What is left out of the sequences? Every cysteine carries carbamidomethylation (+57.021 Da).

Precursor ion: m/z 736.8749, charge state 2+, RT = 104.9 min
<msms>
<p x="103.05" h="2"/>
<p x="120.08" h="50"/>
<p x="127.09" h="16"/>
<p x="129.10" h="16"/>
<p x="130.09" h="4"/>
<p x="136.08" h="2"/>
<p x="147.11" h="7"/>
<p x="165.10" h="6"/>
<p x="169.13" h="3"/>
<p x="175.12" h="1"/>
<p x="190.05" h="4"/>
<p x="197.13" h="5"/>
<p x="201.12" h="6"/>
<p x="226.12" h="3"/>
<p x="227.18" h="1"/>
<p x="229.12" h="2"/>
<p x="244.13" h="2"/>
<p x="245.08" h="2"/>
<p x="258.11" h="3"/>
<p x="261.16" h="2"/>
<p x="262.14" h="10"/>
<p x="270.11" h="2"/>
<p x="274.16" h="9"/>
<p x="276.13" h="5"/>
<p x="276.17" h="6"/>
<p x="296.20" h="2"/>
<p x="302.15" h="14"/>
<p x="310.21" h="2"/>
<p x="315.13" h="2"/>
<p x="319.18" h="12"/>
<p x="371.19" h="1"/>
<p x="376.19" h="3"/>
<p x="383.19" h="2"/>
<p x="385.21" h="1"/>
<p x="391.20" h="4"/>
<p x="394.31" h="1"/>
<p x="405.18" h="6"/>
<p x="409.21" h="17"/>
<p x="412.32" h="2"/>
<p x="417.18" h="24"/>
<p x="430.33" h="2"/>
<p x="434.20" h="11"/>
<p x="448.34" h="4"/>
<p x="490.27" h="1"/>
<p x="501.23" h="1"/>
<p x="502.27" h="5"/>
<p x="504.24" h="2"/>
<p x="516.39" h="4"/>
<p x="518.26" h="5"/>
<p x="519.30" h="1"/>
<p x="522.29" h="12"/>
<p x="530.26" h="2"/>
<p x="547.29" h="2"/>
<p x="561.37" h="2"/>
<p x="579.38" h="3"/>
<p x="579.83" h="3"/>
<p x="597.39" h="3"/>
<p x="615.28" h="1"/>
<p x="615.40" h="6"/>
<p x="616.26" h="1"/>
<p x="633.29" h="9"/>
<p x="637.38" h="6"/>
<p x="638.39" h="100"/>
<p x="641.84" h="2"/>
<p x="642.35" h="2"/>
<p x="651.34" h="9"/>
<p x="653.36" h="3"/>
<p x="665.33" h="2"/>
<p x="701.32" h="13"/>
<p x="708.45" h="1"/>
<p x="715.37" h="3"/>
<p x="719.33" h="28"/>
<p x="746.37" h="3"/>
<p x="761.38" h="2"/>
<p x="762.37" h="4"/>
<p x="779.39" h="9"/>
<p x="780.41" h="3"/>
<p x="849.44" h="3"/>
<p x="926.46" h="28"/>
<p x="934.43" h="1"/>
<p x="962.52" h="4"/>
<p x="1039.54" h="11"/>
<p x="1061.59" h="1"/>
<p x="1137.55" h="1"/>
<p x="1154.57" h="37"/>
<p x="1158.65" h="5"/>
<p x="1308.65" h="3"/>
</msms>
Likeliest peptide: (carb)-FKDIFQEIFDK (prob. 98%)
PTMs: carbamylation on the N-terminus | Intensity explained: 52%
Explained peaks: y1 at 147.11, y2 at 262.14, y3 at 409.21, y4 at 522.29, y5 at 651.34, y6 at 779.39, y7 at 926.46, y8 at 1039.54, y9 at 1154.57, y10^2 at 641.84, b2 at 319.18, b3 at 434.20, b4 at 547.29, y1-H2O at 129.10, y1-NH3 at 130.09, y2-H2O at 244.13, y3-H2O at 391.20, y6-H2O at 761.38, y6-NH3 at 762.37, y9-NH3 at 1137.55, b2-NH3 at 302.15, b3-NH3 at 417.18, b4-NH3 at 530.26, b7-NH3 at 934.43, a4 at 519.30, internal DI-CO at 201.12, internal DI at 229.12, internal QE at 258.11, internal IF at 261.16, internal FQ at 276.13, internal QEI at 371.19, internal DIF at 376.19, internal FQE at 405.18, internal DIFQ at 504.24, internal IFQE at 518.26, immonium F at 120.08

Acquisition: Sample origin: Homo sapiens. Sample conditions: material: bladder tissue; method: LC-MS/MS, Q Exactive HF. Protein digestion was performed with trypsin. The fragmentation method was HCD.